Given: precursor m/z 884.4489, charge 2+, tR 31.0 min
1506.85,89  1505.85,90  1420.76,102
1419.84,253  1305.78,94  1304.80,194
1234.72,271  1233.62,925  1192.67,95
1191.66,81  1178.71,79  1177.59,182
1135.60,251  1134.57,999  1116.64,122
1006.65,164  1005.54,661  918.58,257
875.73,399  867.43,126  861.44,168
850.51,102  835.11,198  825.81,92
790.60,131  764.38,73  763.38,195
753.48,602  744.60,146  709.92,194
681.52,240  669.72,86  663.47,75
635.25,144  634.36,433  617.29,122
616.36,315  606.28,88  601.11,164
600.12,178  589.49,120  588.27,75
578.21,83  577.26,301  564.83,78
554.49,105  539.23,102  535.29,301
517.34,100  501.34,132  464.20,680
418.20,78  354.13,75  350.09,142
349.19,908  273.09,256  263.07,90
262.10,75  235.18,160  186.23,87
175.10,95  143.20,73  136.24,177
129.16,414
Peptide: VYSGKVESGANVIN(deam)SSR (confident, 99%)
Modifications: deamidation on N14
Chemical formula: C74H122N22O28
Monoisotopic mass: 1766.8799 Da
Intensity explained: 76%
From protein: Elongation factor G (fusA, A9W4P8)
Organism: Methylorubrum extorquens
Observed mass: 1766.883 Da
What each peak is: 175.10 [y1], 235.18 [a2], 262.10 [y2], 263.07 [b2], 349.19 [y3], 464.20 [y4], 517.34 [b5-H2O], 535.29 [b5], 577.26 [y5], 578.21 [y5 isotope], 606.28 [a6], 616.36 [b6-H2O], 634.36 [b6], 635.25 [b6 isotope], 681.52 [y13++], 709.92 [y14++], 753.48 [y15++], 763.38 [b7], 764.38 [b7 isotope], 790.60 [y7], 835.11 [y16++], 850.51 [b8], 861.44 [y8], 875.73 [precursor-H2O++], 918.58 [y9], 1005.54 [y10], 1006.65 [y10 isotope], 1134.57 [y11], 1135.60 [y11 isotope], 1191.66 [b12], 1233.62 [y12], 1234.72 [y12 isotope], 1304.80 [b13], 1305.78 [b13 isotope], 1419.84 [b14], 1420.76 [b14 isotope], 1505.85 [y15], 1506.85 [y15 isotope]

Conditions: Derived from Methylorubrum extorquens PA1. The sample: strain: PA1; material: bacterial cells. Cleaved with trypsin. The instrument in this experiment was Orbitrap Fusion; ions were fragmented by HCD. Fragment tolerance: 0.5 m/z.